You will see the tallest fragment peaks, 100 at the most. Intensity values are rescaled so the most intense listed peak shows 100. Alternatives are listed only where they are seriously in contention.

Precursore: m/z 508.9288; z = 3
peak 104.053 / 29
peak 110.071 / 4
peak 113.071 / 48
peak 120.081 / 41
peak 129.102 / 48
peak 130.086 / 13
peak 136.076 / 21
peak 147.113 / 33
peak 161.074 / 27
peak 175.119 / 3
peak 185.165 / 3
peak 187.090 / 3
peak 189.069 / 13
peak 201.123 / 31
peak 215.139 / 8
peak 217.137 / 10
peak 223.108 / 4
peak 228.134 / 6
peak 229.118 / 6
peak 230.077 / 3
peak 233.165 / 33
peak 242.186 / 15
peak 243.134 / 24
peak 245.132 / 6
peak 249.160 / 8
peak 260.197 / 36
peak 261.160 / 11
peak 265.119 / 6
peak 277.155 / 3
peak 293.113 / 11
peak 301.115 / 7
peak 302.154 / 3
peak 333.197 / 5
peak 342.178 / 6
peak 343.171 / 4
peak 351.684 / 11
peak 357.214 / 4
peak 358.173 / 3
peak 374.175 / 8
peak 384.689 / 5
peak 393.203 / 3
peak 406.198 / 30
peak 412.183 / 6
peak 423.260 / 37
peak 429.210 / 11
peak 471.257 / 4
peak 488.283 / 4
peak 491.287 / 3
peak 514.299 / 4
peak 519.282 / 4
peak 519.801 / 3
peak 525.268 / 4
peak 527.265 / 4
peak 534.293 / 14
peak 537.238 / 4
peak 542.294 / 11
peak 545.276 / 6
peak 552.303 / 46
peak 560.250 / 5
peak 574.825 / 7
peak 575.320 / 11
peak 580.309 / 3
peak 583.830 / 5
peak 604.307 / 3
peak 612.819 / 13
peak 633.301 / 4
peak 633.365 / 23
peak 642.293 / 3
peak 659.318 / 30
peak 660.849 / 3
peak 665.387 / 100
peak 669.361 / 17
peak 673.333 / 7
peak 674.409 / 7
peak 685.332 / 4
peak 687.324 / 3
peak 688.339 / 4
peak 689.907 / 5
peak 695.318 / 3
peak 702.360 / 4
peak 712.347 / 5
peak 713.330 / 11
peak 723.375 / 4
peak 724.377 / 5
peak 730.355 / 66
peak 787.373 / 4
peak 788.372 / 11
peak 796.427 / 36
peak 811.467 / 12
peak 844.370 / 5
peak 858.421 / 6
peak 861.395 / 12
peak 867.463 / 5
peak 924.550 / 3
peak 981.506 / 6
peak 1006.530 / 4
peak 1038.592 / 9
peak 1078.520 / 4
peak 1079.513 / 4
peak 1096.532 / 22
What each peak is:
  147.113 y1
  260.197 y2
  423.260 y3
  552.303 y4
  665.387 y5
  333.197 y5++
  796.427 y6
  867.463 y7
  981.506 y8
  1096.532 y9
  245.132 b2
  633.301 b10++
  129.102 y1-H2O
  130.086 y1-NH3
  242.186 y2-H2O
  534.293 y4-H2O
  1078.520 y9-H2O
  1079.513 y9-NH3
  217.137 a2
  301.115 int. DNA
  374.175 int. MLE
  406.198 int. LEY
  519.282 int. LEYL
  537.238 int. MLEY
  104.053 immonium M
  136.076 immonium Y
Top hit: MLK(prop)DNAMLEYLK
Assignment confidence: fairly confident, 90%
Also possible: none found
PTMs: propionylation on K3 | Chemical formula: C68H113N15O20S2 | Calculated mass: 1523.7728 Da | Precursor error: -5.4 ppm | Backbone bonds with an ion: 10 of 11 | Protein match: Ezrin (EZR, P15311) | Residues: 182-193 | Measured neutral mass: 1523.765 Da | Specificity: one end was not made by the enzyme

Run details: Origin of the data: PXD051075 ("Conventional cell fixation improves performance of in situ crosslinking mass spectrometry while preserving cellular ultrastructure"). Species listed for the study: Escherichia coli and Homo sapiens. The peptides come from proteins digested with trypsin. Instrument and fragmentation method: Orbitrap Eclipse, HCD.